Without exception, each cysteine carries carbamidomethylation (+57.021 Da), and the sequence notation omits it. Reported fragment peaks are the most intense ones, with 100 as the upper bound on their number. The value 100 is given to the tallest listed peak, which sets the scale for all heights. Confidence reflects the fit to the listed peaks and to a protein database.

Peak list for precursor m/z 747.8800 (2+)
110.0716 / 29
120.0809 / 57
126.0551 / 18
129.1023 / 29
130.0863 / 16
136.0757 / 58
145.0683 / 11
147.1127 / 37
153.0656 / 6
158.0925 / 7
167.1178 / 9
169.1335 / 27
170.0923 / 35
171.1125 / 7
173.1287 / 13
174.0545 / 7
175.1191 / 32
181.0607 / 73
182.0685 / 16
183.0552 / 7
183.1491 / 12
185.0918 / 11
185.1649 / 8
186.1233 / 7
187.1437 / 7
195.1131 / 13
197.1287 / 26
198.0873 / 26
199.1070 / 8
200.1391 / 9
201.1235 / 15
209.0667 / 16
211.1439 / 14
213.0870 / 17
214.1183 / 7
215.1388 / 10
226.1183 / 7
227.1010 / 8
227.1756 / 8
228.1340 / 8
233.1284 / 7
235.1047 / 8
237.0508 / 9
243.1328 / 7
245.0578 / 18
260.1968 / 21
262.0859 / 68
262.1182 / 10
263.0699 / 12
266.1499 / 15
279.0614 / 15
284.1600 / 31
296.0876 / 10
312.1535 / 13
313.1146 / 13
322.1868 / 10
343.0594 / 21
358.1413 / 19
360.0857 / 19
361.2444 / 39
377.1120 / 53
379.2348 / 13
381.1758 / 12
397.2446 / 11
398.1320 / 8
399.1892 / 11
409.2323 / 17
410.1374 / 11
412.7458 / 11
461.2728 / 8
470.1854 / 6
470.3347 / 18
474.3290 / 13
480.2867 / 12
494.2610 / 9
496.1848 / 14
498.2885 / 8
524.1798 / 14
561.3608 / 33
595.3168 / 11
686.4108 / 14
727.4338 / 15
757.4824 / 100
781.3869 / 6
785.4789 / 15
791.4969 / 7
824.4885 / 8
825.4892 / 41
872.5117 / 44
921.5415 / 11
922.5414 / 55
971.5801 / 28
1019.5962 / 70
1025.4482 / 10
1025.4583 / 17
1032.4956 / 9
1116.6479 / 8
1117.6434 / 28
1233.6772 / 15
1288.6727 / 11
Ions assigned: y1 = 147.1127, y2 = 260.1968, y3 = 361.2444, y4 = 474.3290, y5 = 561.3608, y7 = 757.4824, y8 = 872.5117, y9 = 971.5801, y11 = 1233.6772, b2 = 262.0859, b3 = 377.1120, b4 = 524.1798, y1-H2O = 129.1023, y1-NH3 = 130.0863, b2-CH4SO = 198.0873, b2-NH3 = 245.0578, b3-CH4SO = 313.1146, b3-NH3 = 360.0857, a4 = 496.1848, int. PVS-H2O = 266.1499, int. PVS = 284.1600, int. VDP = 312.1535, int. PVSI = 397.2446, int. DPVS = 399.1892, int. M[Oxidation]DF = 410.1374, immonium F = 120.0809
Peptide matches:
* NM[Oxidation]DFVDPVSITLK | very high, 99%
Mods: oxidation on M2 | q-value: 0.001 | Precursor neutral mass: 1493.745 Da

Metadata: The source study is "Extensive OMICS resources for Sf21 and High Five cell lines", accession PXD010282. Species in the dataset: Spodoptera frugiperda and Trichoplusia ni. Sample details: strain: Sf21; material: cells; extract: tryptic peptides, high pH reversed-phase prefractionated; method: MaxQuant Andromeda peak list, HCD FTMS. The digestion used trypsin. Fragments with a clear isotope pattern were recalculated as singly charged ions.